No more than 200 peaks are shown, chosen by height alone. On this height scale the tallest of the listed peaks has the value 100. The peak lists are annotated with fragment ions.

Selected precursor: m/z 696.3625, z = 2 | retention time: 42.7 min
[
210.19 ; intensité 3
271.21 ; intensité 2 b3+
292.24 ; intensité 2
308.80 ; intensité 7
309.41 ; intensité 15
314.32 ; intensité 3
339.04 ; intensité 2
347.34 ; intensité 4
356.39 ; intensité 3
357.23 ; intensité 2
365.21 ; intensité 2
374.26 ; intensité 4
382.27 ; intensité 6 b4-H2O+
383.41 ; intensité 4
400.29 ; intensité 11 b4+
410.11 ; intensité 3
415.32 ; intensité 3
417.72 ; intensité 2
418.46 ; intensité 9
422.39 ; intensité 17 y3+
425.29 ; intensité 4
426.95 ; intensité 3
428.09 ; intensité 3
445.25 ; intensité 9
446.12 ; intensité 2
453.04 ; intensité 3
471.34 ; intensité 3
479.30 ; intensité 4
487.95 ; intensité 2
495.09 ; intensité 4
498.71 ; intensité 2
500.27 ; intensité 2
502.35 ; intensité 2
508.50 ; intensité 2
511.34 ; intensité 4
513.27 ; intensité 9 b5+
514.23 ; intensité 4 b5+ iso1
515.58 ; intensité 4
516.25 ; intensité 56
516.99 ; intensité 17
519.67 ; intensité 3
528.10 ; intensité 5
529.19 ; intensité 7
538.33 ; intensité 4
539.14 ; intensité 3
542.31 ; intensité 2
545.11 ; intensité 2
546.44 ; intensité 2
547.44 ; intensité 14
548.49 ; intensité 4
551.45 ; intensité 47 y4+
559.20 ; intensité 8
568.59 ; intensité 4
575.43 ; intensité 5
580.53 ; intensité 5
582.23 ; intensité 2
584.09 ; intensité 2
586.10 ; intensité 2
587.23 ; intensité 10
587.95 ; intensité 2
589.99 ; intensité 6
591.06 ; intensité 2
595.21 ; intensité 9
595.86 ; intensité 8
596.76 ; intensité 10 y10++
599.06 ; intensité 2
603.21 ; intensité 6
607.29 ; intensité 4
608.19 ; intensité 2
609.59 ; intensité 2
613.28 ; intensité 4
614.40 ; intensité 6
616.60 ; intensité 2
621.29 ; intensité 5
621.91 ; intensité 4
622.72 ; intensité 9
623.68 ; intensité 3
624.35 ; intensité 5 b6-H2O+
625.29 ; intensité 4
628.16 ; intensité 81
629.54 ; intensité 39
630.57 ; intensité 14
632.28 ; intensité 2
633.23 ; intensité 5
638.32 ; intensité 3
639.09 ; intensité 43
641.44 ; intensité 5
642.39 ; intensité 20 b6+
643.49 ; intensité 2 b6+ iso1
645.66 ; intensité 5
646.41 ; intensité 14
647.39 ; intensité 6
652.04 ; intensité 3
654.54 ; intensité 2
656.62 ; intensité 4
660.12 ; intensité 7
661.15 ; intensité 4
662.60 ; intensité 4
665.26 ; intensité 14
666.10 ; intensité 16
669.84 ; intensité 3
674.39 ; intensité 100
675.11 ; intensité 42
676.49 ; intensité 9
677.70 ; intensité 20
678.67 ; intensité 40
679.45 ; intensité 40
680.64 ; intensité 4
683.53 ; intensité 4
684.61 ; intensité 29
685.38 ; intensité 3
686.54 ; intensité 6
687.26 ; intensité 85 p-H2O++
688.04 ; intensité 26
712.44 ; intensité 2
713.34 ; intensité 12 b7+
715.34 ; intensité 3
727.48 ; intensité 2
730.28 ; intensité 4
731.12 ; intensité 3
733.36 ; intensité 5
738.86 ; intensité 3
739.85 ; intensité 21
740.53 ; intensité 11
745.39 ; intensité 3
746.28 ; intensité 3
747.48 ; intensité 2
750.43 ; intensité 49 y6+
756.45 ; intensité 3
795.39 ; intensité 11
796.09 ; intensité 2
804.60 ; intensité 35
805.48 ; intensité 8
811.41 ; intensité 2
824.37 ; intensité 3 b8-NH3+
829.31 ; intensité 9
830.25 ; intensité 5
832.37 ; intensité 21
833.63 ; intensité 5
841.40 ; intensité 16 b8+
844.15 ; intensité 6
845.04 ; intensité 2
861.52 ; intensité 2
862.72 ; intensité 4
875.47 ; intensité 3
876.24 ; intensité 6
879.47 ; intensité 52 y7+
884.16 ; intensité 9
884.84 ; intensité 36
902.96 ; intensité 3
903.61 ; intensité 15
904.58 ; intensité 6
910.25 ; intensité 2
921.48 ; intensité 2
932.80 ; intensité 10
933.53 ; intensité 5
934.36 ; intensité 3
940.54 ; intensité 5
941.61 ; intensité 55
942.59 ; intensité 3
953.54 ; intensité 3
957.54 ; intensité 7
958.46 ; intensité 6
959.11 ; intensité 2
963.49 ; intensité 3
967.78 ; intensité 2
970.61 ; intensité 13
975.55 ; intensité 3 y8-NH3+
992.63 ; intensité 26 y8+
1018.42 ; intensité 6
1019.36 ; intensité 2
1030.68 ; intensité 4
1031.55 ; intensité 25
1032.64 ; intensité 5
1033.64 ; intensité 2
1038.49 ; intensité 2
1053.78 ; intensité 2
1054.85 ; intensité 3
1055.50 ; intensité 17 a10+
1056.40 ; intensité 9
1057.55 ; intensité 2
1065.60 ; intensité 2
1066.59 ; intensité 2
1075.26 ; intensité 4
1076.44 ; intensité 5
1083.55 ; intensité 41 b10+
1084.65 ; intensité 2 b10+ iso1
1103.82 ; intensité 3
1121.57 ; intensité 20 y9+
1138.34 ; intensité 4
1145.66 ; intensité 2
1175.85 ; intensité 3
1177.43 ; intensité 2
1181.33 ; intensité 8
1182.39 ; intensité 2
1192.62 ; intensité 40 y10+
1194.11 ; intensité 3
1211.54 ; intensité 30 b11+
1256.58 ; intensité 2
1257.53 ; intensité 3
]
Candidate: AQAELEAQELQR[Label:13C(6)]
Estimated confidence: 99%
PTMs: a heavy SILAC label on R12
Molecular formula: C51[13C]6H96N18O22
Theoretical neutral mass: 1390.7148 Da
Error: -3.1 ppm
Bond coverage: 10 of 11
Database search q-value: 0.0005
Protein match: Plectin (Plec, Q9QXS1)
Location: 1529-1540
Stretches of unproven order: A1-Q2

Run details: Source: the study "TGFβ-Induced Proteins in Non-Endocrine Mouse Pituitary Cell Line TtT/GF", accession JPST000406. Sampled organism(s): Mus musculus. Recorded for this sample: strain: TtT/GF; material: cultured cells; silac mix: vehicle (light) and TGFβ (heavy); fraction: fraction 3. The proteins underwent trypsin digestion. Analysis was carried out on LTQ Orbitrap. Fragment masses are of low resolution, good to about 0.5 m/z.